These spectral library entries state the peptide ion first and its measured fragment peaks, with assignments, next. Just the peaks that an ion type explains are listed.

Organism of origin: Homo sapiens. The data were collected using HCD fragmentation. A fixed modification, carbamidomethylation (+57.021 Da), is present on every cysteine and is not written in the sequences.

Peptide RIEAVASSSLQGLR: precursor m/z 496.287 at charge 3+
[569.345,100%] b5
[473.287,80%] y4
[470.276,78%] b4
[640.383,60%] b6
[345.227,53%] y3
[673.404,51%] y6
[586.372,39%] y5
[847.470,36%] y8
[760.438,35%] y7
[541.351,29%] a5
[883.471,24%] b9-H2O
[175.120,21%] y1
[901.481,18%] b9
[709.404,18%] b7-H2O
[399.239,17%] b3
[727.413,16%] b7
[456.261,16%] y4-NH3
[612.387,15%] a6
[796.438,14%] b8-H2O
[918.507,14%] y9
[442.283,9%] a4
[814.453,8%] b8
[455.277,7%] y4-H2O
[873.486,7%] a9
[158.093,7%] y1-NH3
[320.694,7%] b6^2+
[699.425,6%] a7
[147.078,5%] internal SS-CO
[328.200,5%] y3-NH3
[175.072,5%] internal SS
[157.062,5%] internal SS-H2O
[364.210,5%] b7^2+
[829.462,5%] y8-H2O
[285.176,4%] b5^2+
[242.151,4%] internal LQ
[742.423,4%] y7-H2O
[398.722,4%] b8-H2O^2+
[453.250,4%] b4-NH3
Est. probability: 0.99

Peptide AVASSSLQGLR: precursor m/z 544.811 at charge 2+
[918.508,100%] y9
[143.119,72%] a2
[847.469,54%] y8
[171.114,53%] b2
[760.437,38%] y7
[673.400,20%] y6
[175.121,19%] y1
[473.287,17%] y4
[242.152,13%] b3
[900.495,10%] y9-H2O
[345.227,10%] y3
[586.368,9%] y5
[159.078,7%] internal AS
[158.093,3%] y1-NH3
[240.135,3%] internal VAS-H2O
[258.145,2%] internal VAS
[329.184,2%] b4
[288.205,2%] y2
[131.083,2%] internal AS-CO
[328.198,2%] y3-NH3
Est. probability: 0.99

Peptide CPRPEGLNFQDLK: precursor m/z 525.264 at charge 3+
[697.307,100%] b6
[764.392,55%] y6
[260.196,40%] y2
[650.352,39%] y5
[810.390,33%] b7
[147.113,26%] y1
[680.281,25%] b6-NH3
[924.433,22%] b8
[747.365,21%] y6-NH3
[707.379,21%] y12^2+
[640.283,20%] b5
[782.398,18%] a7
[503.283,18%] y4
[375.224,16%] y3
[486.258,13%] y4-NH3
[349.157,13%] b6^2+
[391.160,12%] internal FQD
[462.721,10%] b8^2+
[669.312,10%] a6
[698.863,10%] y12-NH3^2+
[414.190,10%] b3
[505.200,10%] internal NFQD
[793.364,9%] b7-NH3
[397.163,9%] b3-NH3
[649.289,9%] b11-NH3^2+
[908.418,8%] b8-NH3 iso1
[907.408,8%] b8-NH3
[519.591,8%] parent-NH3^3+
[244.091,7%] internal QD
[485.272,7%] y4-H2O
[536.252,6%] b9^2+
[440.227,6%] internal RPEG
[382.696,6%] y6^2+
Est. probability: 0.99

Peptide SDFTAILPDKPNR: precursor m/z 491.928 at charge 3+
[726.389,100%] y6
[514.310,100%] y4
[120.081,76%] imm. F
[363.698,29%] y6^2+
[386.214,26%] y3
[839.473,24%] y7
[203.066,23%] b2
[286.176,23%] internal TAI
[175.071,20%] a2
[302.150,17%] internal FTA-H2O
[231.113,14%] internal FT-H2O
[185.128,14%] internal AI
[420.240,13%] y7^2+
[157.134,11%] internal AI-CO
[173.092,11%] internal TA
[175.119,10%] y1
[629.337,10%] y5
[221.128,8%] internal FT-CO
[562.824,7%] y10^2+
[249.123,7%] internal FT
[512.303,7%] y9^2+
[952.558,6%] y8
[320.160,6%] internal FTA
[341.182,6%] internal PDK
[433.244,6%] internal FTAI
[213.087,5%] internal PD
[709.360,5%] y6-NH3
[1023.593,5%] y9
[145.097,4%] internal TA-CO
[497.284,4%] y4-NH3
[268.165,4%] internal TAI-H2O
[350.135,3%] b3
[636.361,3%] y11^2+
[298.212,3%] internal AIL
[369.188,3%] y3-NH3
[332.124,3%] b3-H2O
[496.297,3%] y4-H2O
Est. probability: 0.99

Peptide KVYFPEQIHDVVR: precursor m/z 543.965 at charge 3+
[546.795,100%] y9^2+
[1092.582,44%] y9
[625.343,39%] y5
[620.330,28%] y10^2+
[136.076,26%] imm. Y
[283.145,23%] internal YF-CO
[488.284,18%] y4
[738.426,18%] y6
[263.140,17%] internal VY
[313.175,15%] y5^2+
[355.162,14%] internal PEQ
[866.485,13%] y7
[235.145,12%] internal VY-CO
[120.081,12%] imm. F
[702.363,11%] y11^2+ iso1
[373.259,11%] y3
[175.120,10%] y1
[227.103,10%] internal PE
[110.072,10%] imm. H
[701.861,10%] y11^2+
[995.526,9%] y8
[228.171,6%] b2
[211.145,6%] b2-NH3
[425.238,5%] y7-NH3^2+
[311.141,5%] internal YF
[892.461,5%] b7
[751.398,5%] y12^2+
[498.271,5%] y8^2+
[199.108,5%] internal PE-CO
[1239.651,5%] y10
[468.249,5%] internal PEQI
[424.743,4%] y7-H2O^2+
[849.461,4%] y7-NH3
[210.161,4%] b2-H2O
[764.401,3%] b6
[200.176,3%] a2
[537.788,3%] y9-H2O^2+
[1075.556,3%] y9-NH3
Est. probability: 0.99